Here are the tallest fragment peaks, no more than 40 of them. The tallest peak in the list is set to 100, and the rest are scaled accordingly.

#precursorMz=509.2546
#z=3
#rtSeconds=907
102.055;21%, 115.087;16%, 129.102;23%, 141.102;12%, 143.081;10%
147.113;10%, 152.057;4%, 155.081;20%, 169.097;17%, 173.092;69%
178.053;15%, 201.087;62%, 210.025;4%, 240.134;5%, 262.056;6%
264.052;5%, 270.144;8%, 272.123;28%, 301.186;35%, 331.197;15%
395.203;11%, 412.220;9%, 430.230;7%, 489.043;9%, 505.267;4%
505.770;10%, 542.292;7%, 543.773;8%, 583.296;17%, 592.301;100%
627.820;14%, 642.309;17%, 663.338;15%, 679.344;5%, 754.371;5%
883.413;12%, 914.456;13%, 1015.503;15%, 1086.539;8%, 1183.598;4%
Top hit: AEAAPATGSKPDEPGK
Estimated probability: 99%
Modified residues: none | Molecular formula: C64H104N18O25 | Calculated monoisotopic mass: 1524.7420 Da | Bond coverage: 10 of 15 | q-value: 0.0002 | Protein's organism: Homo sapiens | Neutral mass: 1524.742 Da | Order not fixed by the main ion series: A1-E2, G8-K10, P11-D12, P14-G15
Labelled peaks: [(102.055, "imm E"), (115.087, "internal AA-CO"), (129.102, "y1-H2O"), (141.102, "internal AP-CO"), (143.081, "internal AA"), (147.113, "y1"), (155.081, "internal PG"), (169.097, "internal AP"), (173.092, "a2"), (201.087, "b2"), (240.134, "internal AAP"), (270.144, "internal PAT"), (272.123, "b3"), (301.186, "y3"), (412.220, "y4-H2O"), (430.230, "y4"), (542.292, "internal PATGSK"), (543.773, "y11 2+"), (583.296, "y12-H2O 2+"), (592.301, "y12 2+"), (627.820, "y13 2+"), (642.309, "y6"), (663.338, "y14 2+"), (914.456, "y9"), (1015.503, "y10"), (1086.539, "y11"), (1183.598, "y12")]

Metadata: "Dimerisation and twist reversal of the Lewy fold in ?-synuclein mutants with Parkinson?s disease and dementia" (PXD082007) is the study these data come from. The specimen is from Homo sapiens. The sample: material: brain; extract: sarkosyl-insoluble fraction; method: label-free LC-MS/MS, Q Exactive Plus. The sample was digested using trypsin. Fragmentation technique: HCD.